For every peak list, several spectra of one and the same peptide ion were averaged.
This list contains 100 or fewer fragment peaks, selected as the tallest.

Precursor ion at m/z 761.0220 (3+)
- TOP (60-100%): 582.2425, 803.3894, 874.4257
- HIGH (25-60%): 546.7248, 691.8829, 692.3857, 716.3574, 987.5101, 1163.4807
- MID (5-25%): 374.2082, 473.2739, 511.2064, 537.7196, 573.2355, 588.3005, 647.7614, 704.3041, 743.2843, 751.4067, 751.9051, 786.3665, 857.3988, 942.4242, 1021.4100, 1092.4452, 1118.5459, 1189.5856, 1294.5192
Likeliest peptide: ADRDESSPYAAMLASQDVAQR
Certainty: confident, 99%
Elemental formula: C93H149N29O36S | Calculated monoisotopic mass: 2280.0441 Da | Cleavages seen: 10 of 20 | Species: Zea mays
Fragment assignments:
y3+ 374.2082
y4+ 473.2739
b9++ 511.2064
b10-H2O++ 537.7196
b10++ 546.7248
b11-H2O++ 573.2355
b11++ 582.2425
y5+ 588.3005
b12++ 647.7614
b13++ 704.3041
y6+ 716.3574
b7-H2O+ 743.2843
y7-NH3+ 786.3665
y7+ 803.3894
y8-NH3+ 857.3988
y8+ 874.4257
y9+ 987.5101
b9+ 1021.4100
b10+ 1092.4452
y10+ 1118.5459
b11+ 1163.4807
y11+ 1189.5856
b12+ 1294.5192

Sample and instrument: Sample species: Zea mays. Fragmentation | CID.